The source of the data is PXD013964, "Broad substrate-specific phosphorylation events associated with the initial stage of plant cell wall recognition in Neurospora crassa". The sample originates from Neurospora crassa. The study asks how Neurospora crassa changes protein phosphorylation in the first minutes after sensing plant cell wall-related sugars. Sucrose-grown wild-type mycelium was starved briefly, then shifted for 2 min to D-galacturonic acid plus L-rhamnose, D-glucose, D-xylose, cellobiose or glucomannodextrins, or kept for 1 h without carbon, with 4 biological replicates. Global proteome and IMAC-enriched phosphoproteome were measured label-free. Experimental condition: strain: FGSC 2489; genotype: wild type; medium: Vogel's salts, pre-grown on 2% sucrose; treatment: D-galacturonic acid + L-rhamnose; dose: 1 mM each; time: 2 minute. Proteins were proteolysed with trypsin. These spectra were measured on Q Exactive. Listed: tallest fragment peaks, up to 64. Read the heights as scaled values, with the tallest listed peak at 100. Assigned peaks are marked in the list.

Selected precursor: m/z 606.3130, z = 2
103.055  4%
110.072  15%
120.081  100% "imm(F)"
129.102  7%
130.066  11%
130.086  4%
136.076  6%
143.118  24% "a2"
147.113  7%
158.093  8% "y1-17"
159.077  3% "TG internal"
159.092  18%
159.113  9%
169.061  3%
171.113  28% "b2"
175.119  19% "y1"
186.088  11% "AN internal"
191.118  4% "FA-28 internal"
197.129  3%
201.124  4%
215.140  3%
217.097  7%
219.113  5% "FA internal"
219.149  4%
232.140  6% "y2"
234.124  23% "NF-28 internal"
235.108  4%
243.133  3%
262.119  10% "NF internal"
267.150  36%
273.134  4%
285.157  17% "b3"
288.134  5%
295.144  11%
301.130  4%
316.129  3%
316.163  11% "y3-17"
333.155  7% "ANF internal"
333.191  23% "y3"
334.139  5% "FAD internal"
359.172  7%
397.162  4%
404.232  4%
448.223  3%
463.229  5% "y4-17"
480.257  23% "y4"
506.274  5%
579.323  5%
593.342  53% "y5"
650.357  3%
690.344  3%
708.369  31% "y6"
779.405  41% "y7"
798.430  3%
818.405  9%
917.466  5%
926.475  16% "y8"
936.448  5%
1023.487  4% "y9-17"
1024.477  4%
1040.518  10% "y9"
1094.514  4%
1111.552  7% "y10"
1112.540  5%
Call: VANFADIFTGR at M+1 - 90%; or FFVGAIEDWK - 5%
Mods: none | Formula: C55H83N15O16 | Intensity explained: 67% | Measured neutral mass: 1210.611 Da (M+1 peak) | Order taken from the database: none